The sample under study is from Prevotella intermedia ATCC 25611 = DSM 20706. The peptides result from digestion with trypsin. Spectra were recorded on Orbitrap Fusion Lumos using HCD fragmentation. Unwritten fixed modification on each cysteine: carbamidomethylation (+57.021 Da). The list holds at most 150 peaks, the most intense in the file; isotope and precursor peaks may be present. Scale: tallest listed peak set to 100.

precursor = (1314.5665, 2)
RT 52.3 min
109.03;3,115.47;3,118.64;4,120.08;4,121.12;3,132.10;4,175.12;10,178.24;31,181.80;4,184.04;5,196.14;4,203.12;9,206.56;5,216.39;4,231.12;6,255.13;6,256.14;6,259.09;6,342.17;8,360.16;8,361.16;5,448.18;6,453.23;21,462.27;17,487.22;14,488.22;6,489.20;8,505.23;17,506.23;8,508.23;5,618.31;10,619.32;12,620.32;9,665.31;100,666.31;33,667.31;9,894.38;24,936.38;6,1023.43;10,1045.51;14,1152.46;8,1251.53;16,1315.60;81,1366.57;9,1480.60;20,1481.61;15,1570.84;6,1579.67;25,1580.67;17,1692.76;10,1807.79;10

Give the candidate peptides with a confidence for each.
MVEEFNADIVNDVEEGGDPDMFR
Posterior probability: 99%
Other candidates: none

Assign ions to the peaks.
120.08 [immonium F], 175.12 [y1], 203.12 [a2], 231.12 [b2], 259.09 [internal EE], 360.16 [b3], 448.18 [internal FNAD], 453.23 [y3], 489.20 [b4], 505.23 [internal VEEF], 506.23 [internal VEEF iso1], 665.31 [y5], 666.31 [y5 iso1], 894.38 [y8], 936.38 [b8], 1023.43 [y9], 1152.46 [y10], 1251.53 [y11], 1366.57 [y12], 1480.60 [y13], 1481.61 [y13 iso1], 1579.67 [y14], 1580.67 [y14 iso1], 1692.76 [y15], 1807.79 [y16]

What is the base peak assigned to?
The ion y5 accounts for m/z 665.31: the last 5 residues (PDMFR), charge 1+.

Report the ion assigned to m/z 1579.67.
Identity of m/z 1579.67: y14 - the last 14 residues (VNDVEEGGDPDMFR), charge 1+.